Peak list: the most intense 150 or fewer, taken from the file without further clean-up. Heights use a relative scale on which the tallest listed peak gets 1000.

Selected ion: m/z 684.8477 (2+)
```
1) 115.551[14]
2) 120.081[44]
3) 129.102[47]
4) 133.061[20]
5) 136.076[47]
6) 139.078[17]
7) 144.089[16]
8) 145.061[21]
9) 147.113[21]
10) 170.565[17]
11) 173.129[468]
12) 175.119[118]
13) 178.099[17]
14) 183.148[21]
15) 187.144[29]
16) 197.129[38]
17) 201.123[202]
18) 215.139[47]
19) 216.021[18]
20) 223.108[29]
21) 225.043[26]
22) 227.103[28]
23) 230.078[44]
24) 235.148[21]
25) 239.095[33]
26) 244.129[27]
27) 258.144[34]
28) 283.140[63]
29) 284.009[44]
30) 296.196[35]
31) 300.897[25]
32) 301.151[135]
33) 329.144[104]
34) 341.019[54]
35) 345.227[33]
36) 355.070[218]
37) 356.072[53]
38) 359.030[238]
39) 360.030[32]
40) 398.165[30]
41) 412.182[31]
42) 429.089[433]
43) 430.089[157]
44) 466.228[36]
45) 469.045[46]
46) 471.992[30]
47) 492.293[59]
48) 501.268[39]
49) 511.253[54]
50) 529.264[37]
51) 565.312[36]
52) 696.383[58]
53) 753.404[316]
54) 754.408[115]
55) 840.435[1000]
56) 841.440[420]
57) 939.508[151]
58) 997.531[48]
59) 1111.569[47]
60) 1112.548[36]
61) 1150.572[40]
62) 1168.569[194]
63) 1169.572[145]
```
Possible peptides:
1. SLGDGVSGGFFGIR: 99%
Molecular formula: C61H93N17O19 | Theoretical neutral mass: 1367.6834 Da | Explained intensity: 65% | Bond coverage: 9 of 13 | Species: Homo sapiens | Residues whose order the peaks leave open: S1-L2, D4-G5, G9-F10, G12-I13
Labelled peaks: 120.081 imm(F), 145.061 int. SG, 173.129 a2, 175.119 y1, 201.123 b2, 230.078 int. GDG, 244.129 int. GVS, 258.144 b3, 301.151 int. GVSG, 329.144 int. GDGV, 345.227 y3, 412.182 b5-H2O, 492.293 y4, 501.268 a6, 511.253 b6-H2O, 529.264 b6, 696.383 y6, 753.404 y7, 754.408 y7 M+1, 840.435 y8, 841.440 y8 M+1, 939.508 y9, 1111.569 y11, 1150.572 y12-H2O, 1168.569 y12, 1169.572 y12 M+1

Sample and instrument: Organism(s): Homo sapiens. Fragmentation: HCD.